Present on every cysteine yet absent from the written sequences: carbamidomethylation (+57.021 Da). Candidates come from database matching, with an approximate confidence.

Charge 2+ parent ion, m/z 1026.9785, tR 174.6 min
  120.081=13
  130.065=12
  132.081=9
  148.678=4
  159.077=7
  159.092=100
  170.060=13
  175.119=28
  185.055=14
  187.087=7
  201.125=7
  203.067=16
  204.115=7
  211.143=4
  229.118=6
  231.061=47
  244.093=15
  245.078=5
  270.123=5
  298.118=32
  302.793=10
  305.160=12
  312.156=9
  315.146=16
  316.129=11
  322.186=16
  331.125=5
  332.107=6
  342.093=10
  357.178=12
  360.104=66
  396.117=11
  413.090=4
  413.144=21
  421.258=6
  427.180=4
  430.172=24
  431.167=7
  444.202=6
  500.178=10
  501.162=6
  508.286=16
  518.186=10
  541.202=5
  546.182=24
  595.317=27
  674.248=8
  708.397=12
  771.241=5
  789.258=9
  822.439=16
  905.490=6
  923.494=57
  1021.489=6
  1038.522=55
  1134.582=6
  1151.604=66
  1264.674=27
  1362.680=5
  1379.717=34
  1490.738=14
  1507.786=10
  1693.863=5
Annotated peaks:
175.12  y1
322.19  y2
421.26  y3
508.29  y4
595.32  y5
708.40  y6
822.44  y7
923.49  y8
1038.52  y9
1151.60  y10
1264.67  y11
1379.72  y12
1507.79  y13
1693.86  y14
231.06  b2
360.10  b3
546.18  b4
674.25  b5
789.26  b6
305.16  y2-NH3
905.49  y8-H2O
1021.49  y9-NH3
1134.58  y10-NH3
1362.68  y12-NH3
1490.74  y13-NH3
342.09  b3-H2O
203.07  a2
332.11  a3
518.19  a4
201.13  LS internal
229.12  DI internal
244.09  QD internal
245.08  DE internal
298.12  EW-H2O internal
315.15  WQ internal
316.13  EW internal
331.13  DTN internal
357.18  QDI internal
430.17  WQD internal
120.08  imm(F)
159.09  imm(W)
Match: DDEWQDIIDTNLSSVFR (99%)
PTMs: none
Theoretical neutral mass: 2051.9436 Da
Precursor error: -0.6 ppm
Matched intensity: 83%
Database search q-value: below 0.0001
Protein: 3-oxoacyl-[acyl-carrier-protein] reductase (fabG, B4ETC9)
Location: 100-116
Order not fixed by the main ion series: none

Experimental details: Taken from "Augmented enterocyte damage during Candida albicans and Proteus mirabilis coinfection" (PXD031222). Species in the dataset: Candida albicans and Proteus mirabilis HI4320. Experimental condition: strain: HI4320; medium: KBM cell culture medium; treatment: none (unconditioned medium); time: 5 h. Digestion: trypsin. Acquisition was done on Q Exactive HF.